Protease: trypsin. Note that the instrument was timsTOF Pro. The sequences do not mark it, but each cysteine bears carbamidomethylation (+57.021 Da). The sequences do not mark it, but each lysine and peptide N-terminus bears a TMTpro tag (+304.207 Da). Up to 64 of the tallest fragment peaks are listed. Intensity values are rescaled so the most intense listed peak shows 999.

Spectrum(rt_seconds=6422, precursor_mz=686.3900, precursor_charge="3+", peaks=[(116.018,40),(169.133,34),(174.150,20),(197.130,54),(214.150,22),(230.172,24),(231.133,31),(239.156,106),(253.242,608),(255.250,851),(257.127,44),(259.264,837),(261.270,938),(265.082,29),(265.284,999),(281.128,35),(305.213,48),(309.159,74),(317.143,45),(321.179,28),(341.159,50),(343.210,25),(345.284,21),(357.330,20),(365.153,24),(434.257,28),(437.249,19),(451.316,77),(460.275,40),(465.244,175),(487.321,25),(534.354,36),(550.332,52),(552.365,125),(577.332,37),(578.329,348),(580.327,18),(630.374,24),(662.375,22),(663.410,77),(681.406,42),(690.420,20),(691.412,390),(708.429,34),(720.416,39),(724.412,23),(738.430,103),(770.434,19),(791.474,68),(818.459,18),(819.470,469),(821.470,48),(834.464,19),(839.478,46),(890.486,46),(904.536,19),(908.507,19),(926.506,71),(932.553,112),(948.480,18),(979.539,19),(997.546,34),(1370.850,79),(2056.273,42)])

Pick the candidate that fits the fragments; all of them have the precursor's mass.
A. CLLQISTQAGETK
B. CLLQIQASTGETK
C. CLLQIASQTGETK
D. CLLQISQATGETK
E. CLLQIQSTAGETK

The answer is B. Matching b and y ions: 9 for A, 12 for B, 10 for C, 10 for D and 10 for E.

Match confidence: high, 99%
Annotated peaks:
819.470  b4
691.412  b3
578.329  b2
465.244  b1
552.365  y2
932.553  b5
738.430  y4
663.410  a3
451.316  y1
926.506  y6
791.474  a4
550.332  a2
305.213  intact tag
821.470  y5-H2O
839.478  y5
317.143  ASTG internal
681.406  y3
720.416  y4-H2O
534.354  y2-H2O
997.546  y7
437.249  a1
908.507  y6-H2O
979.539  y7-H2O